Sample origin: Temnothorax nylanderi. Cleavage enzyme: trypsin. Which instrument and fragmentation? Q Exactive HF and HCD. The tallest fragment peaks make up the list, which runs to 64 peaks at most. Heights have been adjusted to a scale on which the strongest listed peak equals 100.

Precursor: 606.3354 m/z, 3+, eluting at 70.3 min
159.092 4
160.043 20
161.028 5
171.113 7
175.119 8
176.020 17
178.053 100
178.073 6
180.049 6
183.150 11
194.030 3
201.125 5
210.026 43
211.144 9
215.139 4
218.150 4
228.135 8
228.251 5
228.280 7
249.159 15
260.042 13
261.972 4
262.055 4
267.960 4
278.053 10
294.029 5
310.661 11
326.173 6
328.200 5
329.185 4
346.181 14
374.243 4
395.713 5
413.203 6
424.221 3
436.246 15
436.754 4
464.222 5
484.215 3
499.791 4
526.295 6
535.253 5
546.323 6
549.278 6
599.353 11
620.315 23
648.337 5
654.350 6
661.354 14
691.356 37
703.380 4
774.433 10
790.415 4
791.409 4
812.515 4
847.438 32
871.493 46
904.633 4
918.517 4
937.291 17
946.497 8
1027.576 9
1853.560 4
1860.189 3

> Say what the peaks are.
{"y2": 218.150, "y5": 546.323, "y6": 661.354, "y7": 774.433, "y8": 871.493, "y8++": 436.246, "y10": 1027.576, "y12++": 599.353, "b6": 549.278, "b7": 620.315, "b7++": 310.661, "b8": 691.356, "b8++": 346.181, "b9": 790.415, "b9++": 395.713, "b10": 847.438, "b10++": 424.221, "b11": 946.497, "y2-NH3": 201.125, "y3-H2O": 328.200, "y3-NH3": 329.185, "b17-H2O++": 791.409, "a11": 918.517, "internal-AVG": 228.135, "internal-PLD": 326.173, "internal-PLDS": 413.203}

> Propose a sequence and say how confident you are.
HVSPAGAAVGVPLDSIQAK - near certain, 99%

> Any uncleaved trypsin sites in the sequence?
Zero missed sites.

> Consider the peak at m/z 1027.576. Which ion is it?
m/z 1027.576: y10, the last 10 residues (GVPLDSIQAK), charge 1+.

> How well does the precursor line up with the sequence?
Expected m/z 606.3354; deviation 0.0 ppm.